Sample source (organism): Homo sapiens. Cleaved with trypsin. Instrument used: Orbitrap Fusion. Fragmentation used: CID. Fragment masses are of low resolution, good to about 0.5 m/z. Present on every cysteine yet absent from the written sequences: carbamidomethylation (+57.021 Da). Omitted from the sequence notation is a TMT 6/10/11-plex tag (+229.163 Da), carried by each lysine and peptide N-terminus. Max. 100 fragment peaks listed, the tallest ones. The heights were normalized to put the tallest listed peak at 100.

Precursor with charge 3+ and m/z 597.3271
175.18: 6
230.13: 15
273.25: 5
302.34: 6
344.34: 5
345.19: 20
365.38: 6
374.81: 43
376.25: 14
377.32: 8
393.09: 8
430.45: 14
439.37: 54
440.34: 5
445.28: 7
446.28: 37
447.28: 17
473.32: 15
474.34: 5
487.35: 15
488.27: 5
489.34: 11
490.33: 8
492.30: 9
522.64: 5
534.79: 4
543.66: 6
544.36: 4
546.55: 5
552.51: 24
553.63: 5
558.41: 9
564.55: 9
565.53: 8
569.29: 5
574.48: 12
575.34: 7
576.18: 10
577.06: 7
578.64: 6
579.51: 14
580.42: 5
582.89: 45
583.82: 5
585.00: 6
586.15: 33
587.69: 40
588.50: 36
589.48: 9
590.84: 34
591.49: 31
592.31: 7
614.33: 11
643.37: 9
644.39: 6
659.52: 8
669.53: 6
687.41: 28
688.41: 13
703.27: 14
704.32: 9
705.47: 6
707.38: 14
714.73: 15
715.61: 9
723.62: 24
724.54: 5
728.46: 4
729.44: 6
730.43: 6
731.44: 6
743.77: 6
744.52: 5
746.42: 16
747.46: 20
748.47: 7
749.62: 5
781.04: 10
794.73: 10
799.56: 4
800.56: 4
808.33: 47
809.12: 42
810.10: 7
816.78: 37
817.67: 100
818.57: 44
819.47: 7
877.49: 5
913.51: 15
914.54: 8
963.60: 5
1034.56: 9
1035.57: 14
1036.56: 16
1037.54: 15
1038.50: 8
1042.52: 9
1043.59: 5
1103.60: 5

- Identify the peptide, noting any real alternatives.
  DQLTPEESKER [0.99]

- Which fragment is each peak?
  175.18: y1, 374.81: y4(2+), 877.49: y5, 439.37: y5(2+), 1103.60: y7, 552.51: y7(2+), 659.52: y9(2+), 723.62: y10(2+), 345.19: b1, 473.32: b2, 586.15: b3, 687.41: b4, 393.09: b5(2+), 913.51: b6, 1042.52: b7, 808.33: b10(2+), 643.37: y3-18, 730.43: y4-18, 569.29: b3-17, 445.28: a2, 558.41: a3, 591.49: precursor-18(3+), 474.34: b2 iso1, 688.41: b4 iso1, 914.54: b6 iso1, 1043.59: b7 iso1

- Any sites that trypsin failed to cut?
  Yes; the enzyme missed 1, after K9.

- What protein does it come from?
  Calumenin (CALU, O43852), residues 62 to 72.